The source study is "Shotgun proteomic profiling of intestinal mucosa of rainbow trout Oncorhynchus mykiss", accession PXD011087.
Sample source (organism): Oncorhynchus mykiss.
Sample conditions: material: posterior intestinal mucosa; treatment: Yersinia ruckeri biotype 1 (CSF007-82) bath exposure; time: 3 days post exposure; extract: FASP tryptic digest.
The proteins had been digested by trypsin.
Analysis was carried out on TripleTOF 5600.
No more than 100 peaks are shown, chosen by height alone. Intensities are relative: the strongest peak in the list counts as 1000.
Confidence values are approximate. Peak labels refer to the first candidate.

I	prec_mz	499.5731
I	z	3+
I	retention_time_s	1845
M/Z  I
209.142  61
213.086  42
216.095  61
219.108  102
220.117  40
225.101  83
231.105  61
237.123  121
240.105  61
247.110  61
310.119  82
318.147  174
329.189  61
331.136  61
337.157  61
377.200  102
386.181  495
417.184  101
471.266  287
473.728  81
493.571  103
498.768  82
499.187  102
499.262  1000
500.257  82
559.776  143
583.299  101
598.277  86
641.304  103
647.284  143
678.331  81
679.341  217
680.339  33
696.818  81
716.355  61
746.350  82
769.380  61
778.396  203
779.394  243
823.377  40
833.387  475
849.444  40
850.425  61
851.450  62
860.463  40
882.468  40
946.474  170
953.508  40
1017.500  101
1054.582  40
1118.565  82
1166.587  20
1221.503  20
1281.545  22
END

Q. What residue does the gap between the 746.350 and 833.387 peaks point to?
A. With a residue mass of 87.032, serine (S) matches the gap of 87.037.

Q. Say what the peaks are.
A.
647.28 → y5
746.35 → y6
833.39 → y7
946.47 → y8
473.73 → y8^2+
1017.50 → y9
1118.57 → y10
559.78 → y10^2+
641.30 → y11^2+
216.10 → b2
850.43 → b8
769.38 → y7-CH4SO
882.47 → y8-CH4SO
493.57 → precursor-H2O^3+

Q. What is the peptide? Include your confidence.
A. NTYTALSVM[+15.9949]HSEK (prob. 98%)

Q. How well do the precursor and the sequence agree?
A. Calculated m/z: 499.5732; error: -0.1 ppm.

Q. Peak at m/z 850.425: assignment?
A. m/z 850.425 is due to b8, that is, the first 8 residues (NTYTALSV), charge 1+.

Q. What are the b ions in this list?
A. b2 and b8.

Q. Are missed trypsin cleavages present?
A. The peptide contains none.